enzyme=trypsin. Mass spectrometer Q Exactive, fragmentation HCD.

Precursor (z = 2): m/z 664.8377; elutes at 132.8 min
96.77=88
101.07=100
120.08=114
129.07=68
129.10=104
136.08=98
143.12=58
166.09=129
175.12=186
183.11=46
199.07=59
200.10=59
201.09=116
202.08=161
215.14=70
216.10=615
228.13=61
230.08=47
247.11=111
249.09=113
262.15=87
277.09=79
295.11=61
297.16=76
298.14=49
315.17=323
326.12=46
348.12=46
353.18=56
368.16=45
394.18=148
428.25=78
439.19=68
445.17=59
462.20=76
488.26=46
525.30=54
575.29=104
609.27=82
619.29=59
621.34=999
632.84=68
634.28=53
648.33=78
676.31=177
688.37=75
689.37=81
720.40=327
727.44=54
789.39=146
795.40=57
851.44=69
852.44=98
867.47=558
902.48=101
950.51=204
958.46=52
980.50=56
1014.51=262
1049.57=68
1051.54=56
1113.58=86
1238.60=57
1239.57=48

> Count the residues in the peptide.
It has 11 residues.

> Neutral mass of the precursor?
Take the m/z, subtract 1.00728, multiply what remains by 2, and you get 1327.661 Da.

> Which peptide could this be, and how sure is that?
TNVM[Oxidation]FVPYVSR, 0.99

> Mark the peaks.
621.34 y5, 216.10 b2, 867.47 y7, 720.40 y6, 315.17 b3, 1014.51 y8, 950.51 y8-CH4SO, 175.12 y1, 394.18 int(VM[Oxidation]F), 120.08 immonium F, 247.11 int(VM[Oxidation]), 136.08 immonium Y, 262.15 y2, 1113.58 y9, 609.27 b5, 297.16 b3-H2O, 462.20 b4, 632.84 prec-CH4SO²⁺, 1049.57 y9-CH4SO, 295.11 int(M[Oxidation]F), 445.17 b4-NH3, 199.07 b2-NH3, 298.14 b3-NH3